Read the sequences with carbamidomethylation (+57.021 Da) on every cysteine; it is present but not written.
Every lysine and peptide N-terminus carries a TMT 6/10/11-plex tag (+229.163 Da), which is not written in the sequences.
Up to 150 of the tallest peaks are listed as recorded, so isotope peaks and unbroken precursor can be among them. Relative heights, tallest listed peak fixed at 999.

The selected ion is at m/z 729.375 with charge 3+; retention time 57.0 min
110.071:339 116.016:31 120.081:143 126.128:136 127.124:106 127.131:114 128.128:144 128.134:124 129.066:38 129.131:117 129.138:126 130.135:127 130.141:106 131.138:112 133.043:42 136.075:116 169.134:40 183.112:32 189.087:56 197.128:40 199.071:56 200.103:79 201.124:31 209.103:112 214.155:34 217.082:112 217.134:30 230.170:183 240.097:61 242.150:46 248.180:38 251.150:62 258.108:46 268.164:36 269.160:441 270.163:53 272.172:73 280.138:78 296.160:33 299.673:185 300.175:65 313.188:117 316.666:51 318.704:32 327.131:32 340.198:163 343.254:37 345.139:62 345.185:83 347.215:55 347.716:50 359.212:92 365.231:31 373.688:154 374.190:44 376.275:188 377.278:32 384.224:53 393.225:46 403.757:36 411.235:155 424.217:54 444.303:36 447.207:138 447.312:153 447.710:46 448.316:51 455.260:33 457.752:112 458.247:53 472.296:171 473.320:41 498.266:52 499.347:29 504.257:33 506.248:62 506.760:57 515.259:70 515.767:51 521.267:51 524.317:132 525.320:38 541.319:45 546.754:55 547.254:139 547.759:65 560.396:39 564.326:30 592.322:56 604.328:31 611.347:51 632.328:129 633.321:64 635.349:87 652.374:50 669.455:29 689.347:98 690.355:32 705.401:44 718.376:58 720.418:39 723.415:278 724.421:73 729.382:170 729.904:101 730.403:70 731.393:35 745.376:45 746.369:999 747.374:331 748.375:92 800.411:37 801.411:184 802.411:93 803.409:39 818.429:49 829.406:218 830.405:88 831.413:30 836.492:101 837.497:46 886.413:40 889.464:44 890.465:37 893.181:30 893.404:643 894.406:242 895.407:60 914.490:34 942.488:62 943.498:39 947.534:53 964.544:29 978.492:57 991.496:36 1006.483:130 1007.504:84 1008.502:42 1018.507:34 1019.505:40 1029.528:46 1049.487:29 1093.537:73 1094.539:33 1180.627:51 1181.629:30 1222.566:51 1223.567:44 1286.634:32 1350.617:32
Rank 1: ELCGGM[Oxidation]ISEQIAQLAAHL
Probability correct: 0.99
Modified residues: oxidation on M6; Theoretical neutral mass: 2185.1074 Da; Backbone bonds with an ion: 15 of 17; Protein's organism: Homo sapiens; Neutral mass: 2185.103 Da; Specificity: one end was not made by the enzyme; Order taken from the database: S8-E9, H17-L18
Identified fragments:
110.071,imm(H)
126.128,reporter
127.124,reporter
127.131,reporter
128.128,reporter
128.134,reporter
129.131,reporter
129.138,reporter
130.135,reporter
130.141,reporter
131.138,reporter
133.043,imm(C(cam))
183.112,int IS-H2O
189.087,int SE-CO
199.071,int SE-H2O
200.103,int AQ
201.124,int IS
209.103,int AH
214.155,int QI-CO
217.082,int SE
230.170,cleaved tag
240.097,int EQ-H2O
242.150,int QI
251.150,y2-H2O+
258.108,int EQ
269.160,y2+
270.163,y2+ 13C
280.138,int AAH
313.188,int QIA
327.131,int SEQ-H2O
340.198,y3+
345.139,int SEQ
359.212,b1+
384.224,int AQLA
393.225,y4-H2O+
411.235,y4+
444.303,a2+
472.296,b2+
524.317,y5+
525.320,y5+ 13C
604.328,a3+
632.328,b3+
635.349,y6-NH3+
652.374,y6+
689.347,b4+
690.355,b4+ 13C
718.376,a5+
723.415,y7+
724.421,y7+ 13C
746.369,b5+
747.374,b5+ 13C
748.375,b5+ 13C2
829.406,b6-CH4SO+
830.405,b6-CH4SO+ 13C
831.413,b6-CH4SO+ 13C2
836.492,y8+
837.497,y8+ 13C
893.404,b6+
894.406,b6+ 13C
895.407,b6+ 13C2
942.488,b7-CH4SO+
943.498,b7-CH4SO+ 13C
947.534,y9-NH3+
964.544,y9+
978.492,a7+
1006.483,b7+
1019.505,b17-NH3++
1180.627,y11+
1181.629,y11+ 13C
1222.566,b9+
1223.567,b9+ 13C
1350.617,b10+

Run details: The sample was sourced from Homo sapiens. Conditions of this sample: material: vitreous humor. Proteins were proteolysed with trypsin. Acquired on Orbitrap Exploris 480 with HCD.